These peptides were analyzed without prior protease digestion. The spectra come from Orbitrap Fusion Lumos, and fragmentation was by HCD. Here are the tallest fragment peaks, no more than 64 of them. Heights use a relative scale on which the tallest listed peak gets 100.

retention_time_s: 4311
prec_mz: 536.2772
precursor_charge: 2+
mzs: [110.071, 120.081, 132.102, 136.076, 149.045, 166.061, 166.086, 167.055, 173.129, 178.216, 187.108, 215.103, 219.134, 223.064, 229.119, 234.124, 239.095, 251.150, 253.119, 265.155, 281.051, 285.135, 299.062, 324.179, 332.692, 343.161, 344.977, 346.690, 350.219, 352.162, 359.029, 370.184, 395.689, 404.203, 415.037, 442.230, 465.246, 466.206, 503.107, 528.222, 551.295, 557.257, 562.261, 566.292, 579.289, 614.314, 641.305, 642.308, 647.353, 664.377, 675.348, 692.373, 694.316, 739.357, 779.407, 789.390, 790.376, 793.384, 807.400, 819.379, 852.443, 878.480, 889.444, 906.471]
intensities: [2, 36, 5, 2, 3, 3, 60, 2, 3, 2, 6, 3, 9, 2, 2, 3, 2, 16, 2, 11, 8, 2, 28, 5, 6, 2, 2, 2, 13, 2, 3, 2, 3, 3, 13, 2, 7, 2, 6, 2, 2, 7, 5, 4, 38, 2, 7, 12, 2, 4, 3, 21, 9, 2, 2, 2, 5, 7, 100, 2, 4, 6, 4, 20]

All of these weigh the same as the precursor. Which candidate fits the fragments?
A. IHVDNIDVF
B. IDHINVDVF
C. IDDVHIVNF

(A)
b and y ions matched: 11 for A, 8 for B and 3 for C.

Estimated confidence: high
Peak assignments: 110.071 is imm. H, 120.081 is imm. F, 166.086 is y1, 187.108 is int VD-CO, 215.103 is int VD, 229.119 is int ID, 251.150 is b2, 265.155 is y2, 343.161 is int DNI, 346.690 is b6++, 350.219 is b3, 352.162 is int HVD, 395.689 is b7-NH3++, 404.203 is b7++, 442.230 is int VDNI, 465.246 is b4, 466.206 is int HVDN, 551.295 is a5, 562.261 is b5-NH3, 579.289 is b5, 664.377 is a6, 675.348 is b6-NH3, 692.373 is b6, 779.407 is a7, 789.390 is b7-H2O, 790.376 is b7-NH3, 807.400 is b7, 878.480 is a8, 889.444 is b8-NH3, 906.471 is b8